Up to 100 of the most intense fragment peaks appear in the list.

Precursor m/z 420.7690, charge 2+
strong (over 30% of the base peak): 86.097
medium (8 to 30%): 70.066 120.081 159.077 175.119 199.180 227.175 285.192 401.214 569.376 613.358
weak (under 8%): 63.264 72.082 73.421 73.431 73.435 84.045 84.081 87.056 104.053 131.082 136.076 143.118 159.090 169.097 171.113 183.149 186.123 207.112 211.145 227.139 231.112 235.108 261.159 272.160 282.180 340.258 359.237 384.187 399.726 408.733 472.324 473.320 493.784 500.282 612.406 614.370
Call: SALPIAIR
How sure: 99%
Modifications: none | Formula: C38H69N11O10 | Theoretical neutral mass: 839.5229 Da | Explained intensity: 59% | Protein: Acyl-coenzyme A oxidase (NEMVEDRAFT_v1g237514, A7STV6) | Residues: 321-328 | Order taken from the database: S1-A2, A6-I7
What each peak is: 70.07 (imm P) | 86.10 (imm L/I) | 131.08 (a2) | 159.08 (b2) | 175.12 (y1) | 183.15 (internal LP-CO) | 211.15 (internal LP) | 272.16 (b3) | 282.18 (internal ALP) | 285.19 (y5^2+) | 359.24 (y3) | 472.32 (y4) | 569.38 (y5)

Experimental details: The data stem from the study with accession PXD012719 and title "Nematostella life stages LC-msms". Sample: Nematostella vectensis. Protease: trypsin. Acquisition: HCD on Q Exactive.